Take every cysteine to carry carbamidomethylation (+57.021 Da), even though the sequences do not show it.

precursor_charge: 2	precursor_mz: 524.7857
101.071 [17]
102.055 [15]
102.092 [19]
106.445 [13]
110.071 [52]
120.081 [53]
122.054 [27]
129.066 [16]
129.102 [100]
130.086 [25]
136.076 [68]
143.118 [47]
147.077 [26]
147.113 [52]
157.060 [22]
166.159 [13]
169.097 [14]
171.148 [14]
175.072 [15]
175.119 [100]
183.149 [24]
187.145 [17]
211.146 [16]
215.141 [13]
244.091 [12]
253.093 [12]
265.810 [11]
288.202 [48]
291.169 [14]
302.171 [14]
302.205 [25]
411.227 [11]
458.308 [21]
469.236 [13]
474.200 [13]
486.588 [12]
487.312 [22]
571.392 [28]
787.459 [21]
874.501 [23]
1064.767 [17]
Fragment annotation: 175.119 y1, 288.202 y2, 458.308 y4, 571.392 y5, 787.459 y7, 874.501 y8, 175.072 b2, 157.060 b2-H2O, 244.091 b3-H2O, 147.077 a2, 102.055 immonium E
Peptide matches:
1. SSSSEIGILR [firm, 99%]
Modified residues: none | Monoisotopic mass: 1047.5560 Da | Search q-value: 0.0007 | Neutral mass: 1047.557 Da

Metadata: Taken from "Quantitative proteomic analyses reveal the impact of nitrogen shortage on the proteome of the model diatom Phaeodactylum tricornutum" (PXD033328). The sample derives from Phaeodactylum tricornutum. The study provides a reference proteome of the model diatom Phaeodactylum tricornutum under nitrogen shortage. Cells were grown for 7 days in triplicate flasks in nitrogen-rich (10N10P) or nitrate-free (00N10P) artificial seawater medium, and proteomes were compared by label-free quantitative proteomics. Experimental condition: strain: Pt1 CCMP2561; material: cells; time: 7 days. Protease for the digest: trypsin. Tandem mass spectra were obtained on Q Exactive HF by means of HCD fragmentation.